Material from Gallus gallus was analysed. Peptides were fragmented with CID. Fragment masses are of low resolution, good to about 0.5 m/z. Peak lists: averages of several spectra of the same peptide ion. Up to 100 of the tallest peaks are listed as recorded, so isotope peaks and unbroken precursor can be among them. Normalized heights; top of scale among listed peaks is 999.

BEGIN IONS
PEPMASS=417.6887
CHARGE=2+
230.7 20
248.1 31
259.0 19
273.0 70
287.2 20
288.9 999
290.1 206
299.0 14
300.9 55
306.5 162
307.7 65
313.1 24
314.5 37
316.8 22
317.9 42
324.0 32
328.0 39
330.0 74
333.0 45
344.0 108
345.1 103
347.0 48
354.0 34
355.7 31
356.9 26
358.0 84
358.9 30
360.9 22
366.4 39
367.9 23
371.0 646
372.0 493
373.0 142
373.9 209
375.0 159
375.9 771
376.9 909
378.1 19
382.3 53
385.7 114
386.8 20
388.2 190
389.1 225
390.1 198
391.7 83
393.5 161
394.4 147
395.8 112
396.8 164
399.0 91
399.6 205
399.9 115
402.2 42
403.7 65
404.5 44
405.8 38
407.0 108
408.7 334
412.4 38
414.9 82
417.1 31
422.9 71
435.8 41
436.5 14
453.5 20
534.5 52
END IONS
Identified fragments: 288.9: y3 +GGR, 375.9: y4 +S, 389.1: y8^2+, 300.9: b3 +GEN, 358.0: y4-H2O, 273.0: a3, 408.7: precursor-H2O^2+
Rank 1: GENSASGGR, high, 85%; alternatively another sequence or form, very low, 15%
Calculated mass: 833.3628 Da; Bond coverage: 4 of 8; Residues the ladder does not order: E2-N3, S4-A5, G7-R9